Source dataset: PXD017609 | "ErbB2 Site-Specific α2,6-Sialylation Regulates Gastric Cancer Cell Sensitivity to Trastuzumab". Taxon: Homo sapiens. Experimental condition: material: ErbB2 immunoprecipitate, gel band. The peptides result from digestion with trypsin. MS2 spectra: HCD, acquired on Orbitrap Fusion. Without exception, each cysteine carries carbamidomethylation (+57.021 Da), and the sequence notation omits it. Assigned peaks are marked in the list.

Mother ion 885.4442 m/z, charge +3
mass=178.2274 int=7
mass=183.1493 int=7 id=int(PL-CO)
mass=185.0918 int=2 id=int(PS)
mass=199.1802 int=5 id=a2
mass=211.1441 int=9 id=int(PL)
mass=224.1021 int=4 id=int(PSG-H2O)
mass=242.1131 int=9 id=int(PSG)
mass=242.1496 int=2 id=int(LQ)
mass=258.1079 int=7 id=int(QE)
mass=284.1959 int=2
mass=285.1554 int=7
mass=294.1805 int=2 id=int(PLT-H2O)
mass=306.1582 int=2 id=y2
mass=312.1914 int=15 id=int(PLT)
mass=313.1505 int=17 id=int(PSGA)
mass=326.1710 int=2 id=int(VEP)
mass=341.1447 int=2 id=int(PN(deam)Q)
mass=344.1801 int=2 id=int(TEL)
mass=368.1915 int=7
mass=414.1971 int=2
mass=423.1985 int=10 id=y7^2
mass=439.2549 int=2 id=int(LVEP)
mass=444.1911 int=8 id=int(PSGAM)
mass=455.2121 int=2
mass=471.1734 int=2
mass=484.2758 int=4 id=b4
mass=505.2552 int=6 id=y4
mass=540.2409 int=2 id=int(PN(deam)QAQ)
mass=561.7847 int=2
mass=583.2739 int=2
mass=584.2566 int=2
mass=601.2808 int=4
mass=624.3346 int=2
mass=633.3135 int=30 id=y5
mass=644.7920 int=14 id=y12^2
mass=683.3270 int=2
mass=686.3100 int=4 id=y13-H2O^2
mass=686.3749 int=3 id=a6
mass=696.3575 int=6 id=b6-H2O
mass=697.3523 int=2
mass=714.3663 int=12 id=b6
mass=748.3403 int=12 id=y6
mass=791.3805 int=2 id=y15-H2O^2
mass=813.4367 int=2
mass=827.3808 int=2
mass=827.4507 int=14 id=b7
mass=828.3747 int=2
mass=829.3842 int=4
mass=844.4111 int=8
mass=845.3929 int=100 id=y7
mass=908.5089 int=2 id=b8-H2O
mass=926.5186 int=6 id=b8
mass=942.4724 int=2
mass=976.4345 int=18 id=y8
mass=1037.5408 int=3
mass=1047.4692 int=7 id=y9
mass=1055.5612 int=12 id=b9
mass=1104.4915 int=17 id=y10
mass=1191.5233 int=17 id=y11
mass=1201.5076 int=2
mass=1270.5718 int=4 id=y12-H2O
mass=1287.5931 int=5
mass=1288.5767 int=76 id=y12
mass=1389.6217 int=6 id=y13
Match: LLQETELVEPLTPSGAMPN(deam)QAQMR
Match confidence: 98%
Modifications: deamidation on N19
Elemental formula: C113H188N30O39S2
Backbone bonds with an ion: 16 of 23
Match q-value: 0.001
Organism: Homo sapiens
Precursor neutral mass: 2653.311 Da